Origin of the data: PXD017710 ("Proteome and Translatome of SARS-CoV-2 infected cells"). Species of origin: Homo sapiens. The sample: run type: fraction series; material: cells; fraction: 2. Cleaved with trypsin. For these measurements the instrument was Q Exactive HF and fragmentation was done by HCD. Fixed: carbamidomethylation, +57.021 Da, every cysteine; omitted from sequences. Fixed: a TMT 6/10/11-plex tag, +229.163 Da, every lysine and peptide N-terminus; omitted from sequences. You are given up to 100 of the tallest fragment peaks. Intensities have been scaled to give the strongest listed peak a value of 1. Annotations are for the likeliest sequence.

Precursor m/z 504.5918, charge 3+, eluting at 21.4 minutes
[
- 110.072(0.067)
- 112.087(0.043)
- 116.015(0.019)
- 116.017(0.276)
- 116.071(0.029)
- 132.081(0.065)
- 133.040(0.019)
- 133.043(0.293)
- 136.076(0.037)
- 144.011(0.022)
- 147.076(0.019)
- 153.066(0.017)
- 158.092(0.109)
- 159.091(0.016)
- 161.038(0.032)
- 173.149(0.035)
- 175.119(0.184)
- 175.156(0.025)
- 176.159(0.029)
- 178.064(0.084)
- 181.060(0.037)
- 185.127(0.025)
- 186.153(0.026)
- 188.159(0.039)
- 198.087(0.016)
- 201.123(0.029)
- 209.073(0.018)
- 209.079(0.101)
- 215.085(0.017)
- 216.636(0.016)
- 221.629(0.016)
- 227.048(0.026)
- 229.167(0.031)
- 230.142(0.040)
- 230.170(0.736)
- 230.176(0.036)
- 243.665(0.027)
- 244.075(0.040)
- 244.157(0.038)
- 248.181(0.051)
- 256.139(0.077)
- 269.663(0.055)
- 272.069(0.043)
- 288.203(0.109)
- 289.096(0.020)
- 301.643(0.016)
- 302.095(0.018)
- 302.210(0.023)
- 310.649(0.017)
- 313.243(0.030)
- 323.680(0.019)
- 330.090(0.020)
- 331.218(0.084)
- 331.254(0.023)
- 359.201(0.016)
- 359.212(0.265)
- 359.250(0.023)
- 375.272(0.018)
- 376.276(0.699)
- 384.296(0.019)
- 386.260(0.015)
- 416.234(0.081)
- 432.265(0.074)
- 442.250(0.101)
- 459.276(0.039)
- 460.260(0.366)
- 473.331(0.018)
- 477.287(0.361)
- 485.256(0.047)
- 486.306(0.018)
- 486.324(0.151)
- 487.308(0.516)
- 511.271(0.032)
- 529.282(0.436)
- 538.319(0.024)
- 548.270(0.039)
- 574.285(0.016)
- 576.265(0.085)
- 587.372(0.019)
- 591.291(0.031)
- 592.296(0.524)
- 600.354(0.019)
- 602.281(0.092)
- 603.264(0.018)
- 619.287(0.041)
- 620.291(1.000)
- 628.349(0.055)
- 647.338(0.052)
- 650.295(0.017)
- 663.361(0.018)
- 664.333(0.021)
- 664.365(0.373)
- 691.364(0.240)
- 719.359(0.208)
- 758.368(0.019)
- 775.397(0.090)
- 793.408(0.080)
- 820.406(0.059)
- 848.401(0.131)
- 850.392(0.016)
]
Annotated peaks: y1 +K = 376.276, y3 +CQ = 664.365, y4 +E = 793.408, b1 +E = 359.212, b2 +T = 460.260, b3 +C = 620.291, b4 +V = 719.359, b5 +E = 848.401, y1-NH3 = 359.250, y2-H2O = 486.324, y2-NH3 = 487.308, y2-NH3^2 = 244.157, y3-NH3 = 647.338, y4-H2O = 775.397, b2-H2O = 442.250, b3-H2O = 602.281, a1 = 331.218, a2 = 432.265, a3 = 592.296, a4 = 691.364, a5 = 820.406, internal CQ = 289.096, immonium C(cam) = 133.043, whole tag = 230.170
Peptide: ETCVECQK
Confidence: 0.99
PTMs: only the fixed ones
Calculated monoisotopic mass: 1510.7525 Da
Bond coverage: 6 of 7
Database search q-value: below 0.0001
Protein match: LIM domain and actin-binding protein 1 (LIMA1, Q9UHB6)
Residues: 388-395
Precursor neutral mass: 1510.754 Da
Residues whose order the peaks leave open: C6-Q7